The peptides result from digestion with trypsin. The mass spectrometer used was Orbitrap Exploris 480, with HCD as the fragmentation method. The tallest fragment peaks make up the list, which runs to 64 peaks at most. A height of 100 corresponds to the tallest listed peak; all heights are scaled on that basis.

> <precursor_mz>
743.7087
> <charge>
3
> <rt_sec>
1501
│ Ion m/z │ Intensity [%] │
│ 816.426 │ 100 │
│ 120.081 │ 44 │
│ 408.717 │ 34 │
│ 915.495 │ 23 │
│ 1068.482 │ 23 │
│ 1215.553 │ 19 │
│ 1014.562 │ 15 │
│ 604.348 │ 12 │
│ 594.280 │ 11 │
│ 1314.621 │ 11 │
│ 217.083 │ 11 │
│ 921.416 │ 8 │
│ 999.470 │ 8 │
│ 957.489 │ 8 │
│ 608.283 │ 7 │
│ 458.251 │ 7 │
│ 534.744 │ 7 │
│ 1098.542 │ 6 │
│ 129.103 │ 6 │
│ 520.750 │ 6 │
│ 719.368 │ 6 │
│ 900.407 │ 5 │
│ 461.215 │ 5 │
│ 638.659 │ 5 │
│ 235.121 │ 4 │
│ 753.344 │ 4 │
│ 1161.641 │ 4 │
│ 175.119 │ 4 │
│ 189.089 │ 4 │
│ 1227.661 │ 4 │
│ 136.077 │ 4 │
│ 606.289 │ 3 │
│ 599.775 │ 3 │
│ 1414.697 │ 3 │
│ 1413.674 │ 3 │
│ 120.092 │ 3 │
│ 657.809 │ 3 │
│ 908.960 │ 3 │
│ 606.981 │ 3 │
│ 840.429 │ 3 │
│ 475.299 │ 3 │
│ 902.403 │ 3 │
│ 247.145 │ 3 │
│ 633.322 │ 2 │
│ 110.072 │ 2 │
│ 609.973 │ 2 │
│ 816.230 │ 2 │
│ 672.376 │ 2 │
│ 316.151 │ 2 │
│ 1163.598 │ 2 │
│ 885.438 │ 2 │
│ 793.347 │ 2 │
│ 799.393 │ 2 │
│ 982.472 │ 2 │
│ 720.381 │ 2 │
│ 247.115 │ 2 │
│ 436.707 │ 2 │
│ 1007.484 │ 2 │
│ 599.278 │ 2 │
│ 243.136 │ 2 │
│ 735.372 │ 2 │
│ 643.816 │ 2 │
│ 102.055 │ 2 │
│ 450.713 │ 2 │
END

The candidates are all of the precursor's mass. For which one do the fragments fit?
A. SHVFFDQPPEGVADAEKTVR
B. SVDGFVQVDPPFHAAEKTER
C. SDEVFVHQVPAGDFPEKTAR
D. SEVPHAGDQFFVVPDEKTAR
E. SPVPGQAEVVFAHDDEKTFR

SEVPHAGDQFFVVPDEKTAR, candidate D. Matches (b and y ions) = 1 for A, 1 for B, 3 for C, 25 for D and 1 for E.

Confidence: confident
Interpreted peaks:
* 102.055 = imm. E
* 110.072 = imm. H
* 120.081 = imm. F
* 175.119 = y1
* 189.089 = a2
* 217.083 = b2
* 235.121 = internal PH
* 247.145 = internal FV
* 316.151 = b3
* 408.717 = y7++
* 458.251 = y8++
* 461.215 = b9++
* 475.299 = y4
* 534.744 = b10++
* 599.278 = b11-H2O++
* 599.775 = b11-NH3++
* 604.348 = y5
* 608.283 = b11++
* 638.659 = y17+++
* 657.809 = b12++
* 719.368 = y6
* 793.347 = b8
* 799.393 = y7-NH3
* 816.426 = y7
* 840.429 = y15++
* 908.960 = y16++
* 915.495 = y8
* 921.416 = b9
* 957.489 = y17++
* 1014.562 = y9
* 1068.482 = b10
* 1161.641 = y10
* 1215.553 = b11
* 1314.621 = b12
* 1413.674 = b13